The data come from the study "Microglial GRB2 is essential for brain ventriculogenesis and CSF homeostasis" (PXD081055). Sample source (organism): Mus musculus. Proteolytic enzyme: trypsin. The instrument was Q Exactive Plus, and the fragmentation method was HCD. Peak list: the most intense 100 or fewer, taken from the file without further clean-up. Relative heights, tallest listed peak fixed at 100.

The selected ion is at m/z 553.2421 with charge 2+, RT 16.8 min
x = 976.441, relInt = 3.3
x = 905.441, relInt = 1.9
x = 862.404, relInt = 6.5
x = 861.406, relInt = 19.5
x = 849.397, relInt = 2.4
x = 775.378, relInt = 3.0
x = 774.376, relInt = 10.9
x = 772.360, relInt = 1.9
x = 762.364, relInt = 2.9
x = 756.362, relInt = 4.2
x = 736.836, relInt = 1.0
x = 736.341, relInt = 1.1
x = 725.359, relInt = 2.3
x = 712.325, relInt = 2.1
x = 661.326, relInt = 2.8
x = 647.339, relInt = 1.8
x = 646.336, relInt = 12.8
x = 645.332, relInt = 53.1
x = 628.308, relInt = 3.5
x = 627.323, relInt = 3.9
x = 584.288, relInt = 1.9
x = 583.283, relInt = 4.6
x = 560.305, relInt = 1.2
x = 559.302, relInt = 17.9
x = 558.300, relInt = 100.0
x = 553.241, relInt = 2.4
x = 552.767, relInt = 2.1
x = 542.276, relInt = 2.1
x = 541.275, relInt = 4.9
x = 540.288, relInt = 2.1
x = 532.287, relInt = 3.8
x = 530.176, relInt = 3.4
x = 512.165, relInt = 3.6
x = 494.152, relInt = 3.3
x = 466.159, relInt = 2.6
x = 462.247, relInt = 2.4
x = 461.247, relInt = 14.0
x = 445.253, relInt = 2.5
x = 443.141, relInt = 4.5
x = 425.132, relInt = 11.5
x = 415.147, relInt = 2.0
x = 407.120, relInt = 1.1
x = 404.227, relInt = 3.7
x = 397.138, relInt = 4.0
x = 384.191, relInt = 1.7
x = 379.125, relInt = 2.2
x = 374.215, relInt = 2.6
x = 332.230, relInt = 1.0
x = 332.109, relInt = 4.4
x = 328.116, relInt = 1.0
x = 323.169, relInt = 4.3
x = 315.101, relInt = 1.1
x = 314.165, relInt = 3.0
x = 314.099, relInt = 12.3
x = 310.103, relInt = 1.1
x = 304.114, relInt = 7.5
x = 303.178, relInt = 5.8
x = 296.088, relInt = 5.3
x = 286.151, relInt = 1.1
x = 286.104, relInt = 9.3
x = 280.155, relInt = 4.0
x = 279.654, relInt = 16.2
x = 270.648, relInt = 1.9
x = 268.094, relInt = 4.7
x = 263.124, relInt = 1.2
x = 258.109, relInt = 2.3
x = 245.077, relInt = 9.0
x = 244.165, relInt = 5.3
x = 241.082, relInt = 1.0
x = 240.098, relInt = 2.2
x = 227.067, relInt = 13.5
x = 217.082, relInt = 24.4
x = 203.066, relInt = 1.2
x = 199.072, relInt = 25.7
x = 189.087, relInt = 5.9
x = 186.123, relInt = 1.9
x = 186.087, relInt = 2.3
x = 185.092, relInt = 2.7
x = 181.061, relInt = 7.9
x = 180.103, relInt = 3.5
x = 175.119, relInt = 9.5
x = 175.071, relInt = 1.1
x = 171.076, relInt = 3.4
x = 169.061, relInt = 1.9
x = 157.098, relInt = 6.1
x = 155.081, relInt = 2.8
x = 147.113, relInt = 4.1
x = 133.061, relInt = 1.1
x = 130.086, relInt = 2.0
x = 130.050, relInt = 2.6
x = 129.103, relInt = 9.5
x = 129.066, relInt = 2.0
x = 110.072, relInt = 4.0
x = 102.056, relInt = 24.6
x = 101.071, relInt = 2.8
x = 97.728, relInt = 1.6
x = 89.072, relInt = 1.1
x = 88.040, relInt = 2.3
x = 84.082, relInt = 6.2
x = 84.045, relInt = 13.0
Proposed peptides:
- EDSESPGTQR | 99%
PTMs: none | Precursor mass error: +1.2 ppm | Explained intensity: 71% | Precursor neutral mass: 1104.470 Da | Stretches of unproven order: none
Annotated peaks:
* 84.045 = E-H2O immonium
* 88.040 = D immonium
* 101.071 = Q immonium
* 102.056 = a1
* 155.081 = internal-PG
* 157.098 = internal-SP-CO
* 175.071 = internal-DS-CO
* 175.119 = y1
* 185.092 = internal-SP
* 203.066 = internal-DS
* 217.082 = a2
* 227.067 = b2-H2O
* 245.077 = b2
* 270.648 = y5-H2O++
* 279.654 = y5++
* 280.155 = y5++ 13C
* 286.151 = y2-NH3
* 303.178 = y2
* 304.114 = a3
* 314.099 = b3-H2O
* 314.165 = y6-H2O++
* 315.101 = b3-H2O 13C
* 323.169 = y6++
* 332.109 = b3
* 384.191 = internal-PGTQ
* 404.227 = y3
* 443.141 = b4-H2O
* 461.247 = y4
* 462.247 = y4 13C
* 530.176 = b5-H2O
* 540.288 = y5-H2O
* 541.275 = y5-NH3
* 542.276 = y5-NH3 13C
* 553.241 = prec++
* 558.300 = y5
* 559.302 = y5 13C
* 560.305 = y5 13C2
* 627.323 = y6-H2O
* 628.308 = y6-NH3
* 645.332 = y6
* 646.336 = y6 13C
* 647.339 = y6 13C2
* 756.362 = y7-H2O
* 774.376 = y7
* 775.378 = y7 13C
* 861.406 = y8
* 862.404 = y8 13C
* 976.441 = y9